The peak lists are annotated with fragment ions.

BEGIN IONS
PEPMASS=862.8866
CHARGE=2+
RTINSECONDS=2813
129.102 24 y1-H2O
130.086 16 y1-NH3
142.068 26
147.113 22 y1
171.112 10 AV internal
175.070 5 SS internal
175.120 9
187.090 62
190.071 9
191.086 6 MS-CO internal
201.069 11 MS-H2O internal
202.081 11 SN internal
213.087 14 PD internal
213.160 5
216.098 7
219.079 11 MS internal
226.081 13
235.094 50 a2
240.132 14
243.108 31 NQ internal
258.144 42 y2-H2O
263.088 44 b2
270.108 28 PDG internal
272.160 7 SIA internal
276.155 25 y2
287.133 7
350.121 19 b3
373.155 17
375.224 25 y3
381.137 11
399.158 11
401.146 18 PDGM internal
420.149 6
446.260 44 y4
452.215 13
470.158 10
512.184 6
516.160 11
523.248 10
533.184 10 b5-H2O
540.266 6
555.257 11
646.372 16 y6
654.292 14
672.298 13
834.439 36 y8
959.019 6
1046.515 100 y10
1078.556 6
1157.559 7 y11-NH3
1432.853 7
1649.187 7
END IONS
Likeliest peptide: MMSSNQPDGMSIAVEK
Match probability: 99%
PTMs: none | Chemical formula: C69H117N19O26S3 | Monoisotopic mass: 1723.7579 Da | Explained intensity: 67% | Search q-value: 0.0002 | Taxon: Priestia megaterium | Precursor neutral mass: 1723.759 Da | Order not fixed by the main ion series: S4-Q6, P7-D8, G9-M10, S11-I12

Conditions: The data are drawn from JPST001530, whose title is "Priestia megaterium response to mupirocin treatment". Sample species: Priestia megaterium NBRC 15308 = ATCC 14581. For digestion, trypsin was used. The measurements were made on Q Exactive.